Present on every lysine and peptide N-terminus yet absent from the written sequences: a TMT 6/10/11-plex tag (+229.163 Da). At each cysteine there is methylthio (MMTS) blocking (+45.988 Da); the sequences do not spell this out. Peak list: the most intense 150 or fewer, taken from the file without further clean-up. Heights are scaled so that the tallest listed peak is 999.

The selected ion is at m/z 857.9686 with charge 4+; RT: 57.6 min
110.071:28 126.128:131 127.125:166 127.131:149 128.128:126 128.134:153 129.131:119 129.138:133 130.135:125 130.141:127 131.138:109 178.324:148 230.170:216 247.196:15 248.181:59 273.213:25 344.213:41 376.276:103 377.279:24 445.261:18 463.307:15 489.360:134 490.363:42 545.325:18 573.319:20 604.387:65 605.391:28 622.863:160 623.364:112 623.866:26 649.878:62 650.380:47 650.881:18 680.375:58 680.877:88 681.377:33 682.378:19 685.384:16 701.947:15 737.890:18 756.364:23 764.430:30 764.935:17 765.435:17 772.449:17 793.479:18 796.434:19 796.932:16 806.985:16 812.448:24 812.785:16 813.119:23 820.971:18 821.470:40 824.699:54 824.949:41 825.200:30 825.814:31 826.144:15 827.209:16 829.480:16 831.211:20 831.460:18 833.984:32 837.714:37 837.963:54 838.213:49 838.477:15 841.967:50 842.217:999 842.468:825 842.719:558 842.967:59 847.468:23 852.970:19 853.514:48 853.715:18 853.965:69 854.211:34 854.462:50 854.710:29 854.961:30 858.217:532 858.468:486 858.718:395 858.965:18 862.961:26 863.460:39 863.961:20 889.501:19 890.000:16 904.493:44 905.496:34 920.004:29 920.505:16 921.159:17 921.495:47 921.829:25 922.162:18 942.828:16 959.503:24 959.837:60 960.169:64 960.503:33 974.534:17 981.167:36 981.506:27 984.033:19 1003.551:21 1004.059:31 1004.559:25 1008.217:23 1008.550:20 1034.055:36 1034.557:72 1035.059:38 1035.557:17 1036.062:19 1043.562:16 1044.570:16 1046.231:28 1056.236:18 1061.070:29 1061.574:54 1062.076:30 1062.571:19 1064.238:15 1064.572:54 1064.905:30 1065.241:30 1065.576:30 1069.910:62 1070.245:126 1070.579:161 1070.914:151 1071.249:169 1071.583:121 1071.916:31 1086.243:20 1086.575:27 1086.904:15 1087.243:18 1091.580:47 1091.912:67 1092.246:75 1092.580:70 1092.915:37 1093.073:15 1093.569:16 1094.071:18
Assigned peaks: 230.17 [cleaved tag], 127.13 [reporter], 622.86 [y9++], 128.13 [reporter], 127.13 [reporter], 489.36 [y2], 129.14 [reporter], 126.13 [reporter], 130.14 [reporter], 128.13 [reporter], 130.14 [reporter], 129.13 [reporter], 623.36 [y9++ iso1], 131.14 [reporter], 376.28 [y1], 680.88 [y10++ iso1], 1034.56 [y16++ iso1], 853.97 [parent-NH3++++ iso1], 604.39 [y3], 680.38 [y10++], 854.46 [parent-NH3++++ iso3], 841.97 [parent-CH4SO++++], 921.50 [b12++], 904.49 [y6], 490.36 [y2 iso1], 344.21 [b1], 863.46 [y13++ iso1], 1035.06 [y16++ iso2], 1034.06 [y16++], 854.21 [parent-NH3++++ iso2], 905.50 [y6 iso1], 681.38 [y10++ iso2], 605.39 [y3 iso1], 110.07 [H immonium], 862.96 [y13++], 623.87 [y9++ iso2], 377.28 [y1 iso1], 847.47 [y5], 863.96 [y13++ iso2], 573.32 [b3], 852.97 [b11++], 796.43 [b10++], 545.33 [a3], 445.26 [b2], 853.72 [parent-NH3++++], 737.89 [y11++], 1035.56 [y16++ iso3], 974.53 [y15-H2O++], 1043.56 [y7-NH3], 796.93 [b10++ iso1], 1044.57 [y7-NH3 iso1]
Suggested sequence: NTQGM(+15.99)LKDTQLHLDDALRGQDDLK 99%
Mods: oxidation on M5; Intensity explained: 31%; Backbone bonds with an ion: 15 of 23; Organism: Mus musculus

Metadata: Organism(s): Mus musculus. Recorded for this sample: strain: C57BL/6J; material: quadriceps muscle; extract: TiO2 phosphopeptide enrichment (acetyl-lysine flow-through); sex: male; mixed groups: young, aged, aged + Corylin, pooled reference. Proteolysis: trypsin. The spectra were recorded on Orbitrap Fusion Lumos.